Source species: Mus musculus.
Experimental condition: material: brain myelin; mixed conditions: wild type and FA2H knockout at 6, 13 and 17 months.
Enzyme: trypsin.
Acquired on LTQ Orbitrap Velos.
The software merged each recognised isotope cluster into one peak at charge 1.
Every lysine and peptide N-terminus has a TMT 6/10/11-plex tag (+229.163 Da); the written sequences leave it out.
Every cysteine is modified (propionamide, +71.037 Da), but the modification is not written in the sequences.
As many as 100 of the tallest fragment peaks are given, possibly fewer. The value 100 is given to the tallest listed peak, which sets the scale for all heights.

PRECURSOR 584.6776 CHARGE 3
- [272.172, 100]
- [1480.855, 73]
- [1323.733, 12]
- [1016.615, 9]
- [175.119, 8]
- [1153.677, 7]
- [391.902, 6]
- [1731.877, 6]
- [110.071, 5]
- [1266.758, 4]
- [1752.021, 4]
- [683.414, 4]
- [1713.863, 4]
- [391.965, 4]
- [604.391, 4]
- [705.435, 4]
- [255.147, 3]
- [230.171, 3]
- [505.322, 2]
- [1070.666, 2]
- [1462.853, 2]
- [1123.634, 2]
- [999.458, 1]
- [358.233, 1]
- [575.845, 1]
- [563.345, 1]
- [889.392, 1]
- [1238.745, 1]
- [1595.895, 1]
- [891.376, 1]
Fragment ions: 110.071 = immonium H, 175.119 = y1, 230.171 = intact tag, 255.147 = y2-NH3, 272.172 = y2, 358.233 = b1, 683.414 = b8++, 1016.615 = b5, 1153.677 = b6, 1266.758 = b7, 1462.853 = b9-H2O, 1480.855 = b9, 1752.021 = precursor
Sequence: QSVKDHIVDPR (very strong)
Modifications: only the fixed ones
Calculated monoisotopic mass: 1751.0096 Da
Mass error: +0.8 ppm
Matched intensity: 81%
Cleavages seen: 7 of 10
Protein's organism: Mus musculus